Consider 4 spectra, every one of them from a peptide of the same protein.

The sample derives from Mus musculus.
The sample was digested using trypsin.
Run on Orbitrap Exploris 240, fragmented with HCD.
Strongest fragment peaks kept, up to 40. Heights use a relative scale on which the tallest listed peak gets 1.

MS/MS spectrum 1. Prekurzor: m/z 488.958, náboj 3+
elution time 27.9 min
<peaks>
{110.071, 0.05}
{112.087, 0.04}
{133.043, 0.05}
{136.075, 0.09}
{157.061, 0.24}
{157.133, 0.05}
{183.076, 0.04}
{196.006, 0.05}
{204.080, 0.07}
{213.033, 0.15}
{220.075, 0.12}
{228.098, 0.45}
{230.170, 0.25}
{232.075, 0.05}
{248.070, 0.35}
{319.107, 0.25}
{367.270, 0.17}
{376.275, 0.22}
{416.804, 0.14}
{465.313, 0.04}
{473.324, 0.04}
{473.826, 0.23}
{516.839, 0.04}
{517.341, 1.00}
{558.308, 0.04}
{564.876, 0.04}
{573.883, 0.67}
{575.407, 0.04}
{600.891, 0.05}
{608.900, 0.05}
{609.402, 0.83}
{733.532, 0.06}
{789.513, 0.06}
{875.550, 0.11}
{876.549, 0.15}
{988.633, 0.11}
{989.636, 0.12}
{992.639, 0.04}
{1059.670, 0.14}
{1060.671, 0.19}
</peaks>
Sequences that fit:
  SC[Carbamidomethyl]ALSNVK[TMT6plex]K[TMT6plex], probability 99%
Annotated peaks: 133.043: imm C(cam) | 204.080: internal C[Carbamidomethyl]A-CO | 220.075: a2 | 230.170: tag ion | 232.075: internal C[Carbamidomethyl]A | 248.070: b2 | 319.107: b3 | 367.270: y2++ | 376.275: y1 | 416.804: y3++ | 465.313: y4-NH3++ | 473.826: y4++ | 517.341: y5++ | 564.876: y6-H2O++ | 573.883: y6++ | 600.891: y7-NH3++ | 609.402: y7++ | 733.532: y2

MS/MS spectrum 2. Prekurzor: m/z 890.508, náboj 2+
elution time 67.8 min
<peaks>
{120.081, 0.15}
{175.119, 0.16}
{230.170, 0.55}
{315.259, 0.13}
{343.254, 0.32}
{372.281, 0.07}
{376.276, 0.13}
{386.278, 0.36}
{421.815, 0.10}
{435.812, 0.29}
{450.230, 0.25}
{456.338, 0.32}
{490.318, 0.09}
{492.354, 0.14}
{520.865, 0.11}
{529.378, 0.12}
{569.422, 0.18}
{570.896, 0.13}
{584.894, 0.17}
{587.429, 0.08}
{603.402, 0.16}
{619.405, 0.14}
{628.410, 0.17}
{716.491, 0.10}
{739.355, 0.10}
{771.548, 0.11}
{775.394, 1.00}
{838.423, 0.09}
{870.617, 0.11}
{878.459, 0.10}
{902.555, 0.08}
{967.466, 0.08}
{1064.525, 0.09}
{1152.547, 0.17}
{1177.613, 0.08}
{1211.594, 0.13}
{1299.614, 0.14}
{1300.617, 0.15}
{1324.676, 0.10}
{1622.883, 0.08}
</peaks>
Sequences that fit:
  [TMT6plex]-LIIFADC[Carbamidomethyl]DLNK[TMT6plex], probability 99%
Annotated peaks: 120.081: imm F | 230.170: tag ion | 315.259: a1 | 343.254: b1 | 376.276: y1 | 456.338: b2 | 490.318: y2 | 569.422: b3 | 603.402: y3 | 716.491: b4 | 878.459: y5 | 902.555: b6 | 1064.525: y7 | 1177.613: b8 | 1211.594: y8 | 1324.676: y9

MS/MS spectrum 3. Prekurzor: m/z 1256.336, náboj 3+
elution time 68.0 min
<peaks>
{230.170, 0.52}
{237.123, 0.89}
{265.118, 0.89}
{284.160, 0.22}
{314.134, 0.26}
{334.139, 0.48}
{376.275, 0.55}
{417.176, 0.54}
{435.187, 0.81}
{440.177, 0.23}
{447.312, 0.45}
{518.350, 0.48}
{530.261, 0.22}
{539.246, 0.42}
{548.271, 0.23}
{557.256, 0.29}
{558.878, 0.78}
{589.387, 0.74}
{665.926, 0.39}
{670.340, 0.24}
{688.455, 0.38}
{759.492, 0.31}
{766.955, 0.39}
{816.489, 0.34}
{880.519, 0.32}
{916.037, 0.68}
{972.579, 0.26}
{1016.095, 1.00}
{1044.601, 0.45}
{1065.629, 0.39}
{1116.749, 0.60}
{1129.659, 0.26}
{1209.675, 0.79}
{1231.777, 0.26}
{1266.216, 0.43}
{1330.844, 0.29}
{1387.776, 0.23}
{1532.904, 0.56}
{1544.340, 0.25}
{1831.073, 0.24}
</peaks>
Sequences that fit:
  TYSTINPTDGSVIC[Carbamidomethyl]QVSLAQVSDVDK[TMT6plex]AVAAAK[TMT6plex], probability 99%
Annotated peaks: 230.170: tag ion | 237.123: a2 | 265.118: b2 | 314.134: internal PTD | 334.139: b3-H2O | 376.275: y1 | 435.187: b4-H2O | 447.312: y2 | 518.350: y3 | 548.271: b5-H2O | 557.256: internal PTDGSV | 558.878: y7++ | 589.387: y4 | 665.926: y9++ | 688.455: y5 | 759.492: y6 | 766.955: y11++ | 816.489: y12++ | 880.519: y13++ | 916.037: y14++ | 972.579: y15++ | 1016.095: y16++ | 1065.629: y17++ | 1116.749: y7 | 1129.659: y18++ | 1209.675: y19++ | 1231.777: y8 | 1266.216: y20++ | 1330.844: y9 | 1387.776: y23++ | 1532.904: y11 | 1544.340: y26++ | 1831.073: y14

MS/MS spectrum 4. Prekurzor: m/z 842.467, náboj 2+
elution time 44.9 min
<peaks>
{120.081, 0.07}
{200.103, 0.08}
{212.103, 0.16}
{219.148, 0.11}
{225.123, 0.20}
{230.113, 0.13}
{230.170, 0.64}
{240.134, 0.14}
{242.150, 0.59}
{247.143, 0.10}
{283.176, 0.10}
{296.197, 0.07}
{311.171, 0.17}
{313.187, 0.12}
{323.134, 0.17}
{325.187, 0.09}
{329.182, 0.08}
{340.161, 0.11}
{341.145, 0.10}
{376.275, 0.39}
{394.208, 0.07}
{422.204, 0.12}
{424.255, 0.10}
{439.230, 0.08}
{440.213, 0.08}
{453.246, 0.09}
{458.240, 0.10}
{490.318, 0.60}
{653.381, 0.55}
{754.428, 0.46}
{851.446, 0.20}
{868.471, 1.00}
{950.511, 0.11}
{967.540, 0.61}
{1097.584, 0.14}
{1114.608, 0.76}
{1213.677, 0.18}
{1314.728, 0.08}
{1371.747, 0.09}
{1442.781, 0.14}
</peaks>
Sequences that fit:
  LQAGTVFVNTYNK[TMT6plex], probability 99%
Annotated peaks: 120.081: imm F | 200.103: internal QA | 212.103: internal AGT-H2O | 219.148: internal VF-CO | 225.123: b2-NH3 | 230.113: internal AGT | 230.170: tag ion | 242.150: b2 | 247.143: internal VF | 313.187: b3 | 329.182: internal AGTV | 376.275: y1 | 453.246: b5-H2O | 490.318: y2 | 653.381: y3 | 754.428: y4 | 851.446: y5-NH3 | 868.471: y5 | 950.511: y6-NH3 | 967.540: y6 | 1097.584: y7-NH3 | 1114.608: y7 | 1213.677: y8 | 1314.728: y9 | 1371.747: y10 | 1442.781: y11

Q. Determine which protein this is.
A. Cytosolic 10-formyltetrahydrofolate dehydrogenase (Aldh1l1, Q8R0Y6).

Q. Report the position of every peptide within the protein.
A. TYSTINPTDGSVICQVSLAQVSDVDKAVAAAK (438-469), SCALSNVKK (661-669), LIIFADCDLNK (680-690), LQAGTVFVNTYNK (853-865).

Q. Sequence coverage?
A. Together they cover 65 out of 902 residues (7%).